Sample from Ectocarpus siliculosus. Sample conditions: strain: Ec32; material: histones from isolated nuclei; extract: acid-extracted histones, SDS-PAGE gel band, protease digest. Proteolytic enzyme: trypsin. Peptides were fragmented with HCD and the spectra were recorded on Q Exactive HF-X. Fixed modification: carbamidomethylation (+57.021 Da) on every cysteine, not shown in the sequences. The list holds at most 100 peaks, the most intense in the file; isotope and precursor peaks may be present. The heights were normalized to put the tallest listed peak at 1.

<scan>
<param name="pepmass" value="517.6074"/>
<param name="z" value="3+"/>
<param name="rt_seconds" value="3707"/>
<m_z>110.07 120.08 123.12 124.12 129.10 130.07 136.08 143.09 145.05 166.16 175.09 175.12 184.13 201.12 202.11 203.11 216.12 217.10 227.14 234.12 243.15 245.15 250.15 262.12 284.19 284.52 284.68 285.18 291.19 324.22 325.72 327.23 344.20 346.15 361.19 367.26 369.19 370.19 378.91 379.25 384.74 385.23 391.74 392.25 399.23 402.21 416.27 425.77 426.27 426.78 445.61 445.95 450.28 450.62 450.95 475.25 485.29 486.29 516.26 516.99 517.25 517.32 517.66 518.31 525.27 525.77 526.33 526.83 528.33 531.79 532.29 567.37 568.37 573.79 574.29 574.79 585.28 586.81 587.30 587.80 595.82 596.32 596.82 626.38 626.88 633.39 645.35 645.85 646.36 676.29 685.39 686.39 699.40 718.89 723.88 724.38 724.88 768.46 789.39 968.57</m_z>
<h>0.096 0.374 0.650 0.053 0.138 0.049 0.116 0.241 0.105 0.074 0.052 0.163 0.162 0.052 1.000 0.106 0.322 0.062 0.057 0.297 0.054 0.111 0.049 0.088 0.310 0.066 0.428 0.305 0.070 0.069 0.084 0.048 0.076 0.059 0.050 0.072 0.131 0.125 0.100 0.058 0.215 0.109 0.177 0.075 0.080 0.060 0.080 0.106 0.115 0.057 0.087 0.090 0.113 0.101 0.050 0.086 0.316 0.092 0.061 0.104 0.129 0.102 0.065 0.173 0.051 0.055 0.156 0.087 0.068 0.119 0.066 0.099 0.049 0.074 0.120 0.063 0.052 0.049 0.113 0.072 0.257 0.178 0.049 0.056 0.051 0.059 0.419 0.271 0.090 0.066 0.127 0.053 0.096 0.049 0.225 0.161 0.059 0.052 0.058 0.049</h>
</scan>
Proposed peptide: NFVQIFDRDGAIR
Reliability: 99%
Modifications: none
Formula: C69H107N21O20
Share of listed intensity explained: 23%
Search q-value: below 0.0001
From protein: choline-phosphate cytidylyltransferase (Esi_0056_0067, D8LPY9)
Organism: Ectocarpus siliculosus
Peak identities: 120.08 immonium F, 175.12 y1, 234.12 a2, 262.12 b2, 344.20 y6^2, 361.19 b3, 399.23 y4-17, 416.27 y4, 475.25 y8^2, 531.79 y9^2, 532.29 int(IFDR), 586.81 y10-18^2, 587.30 y10-17^2, 587.80 y10-17^2 13C, 595.82 y10^2, 596.32 y10^2 13C, 596.82 y10^2 13C2, 645.35 y11^2, 645.85 y11^2 13C, 646.36 y11^2 13C2, 718.89 y12^2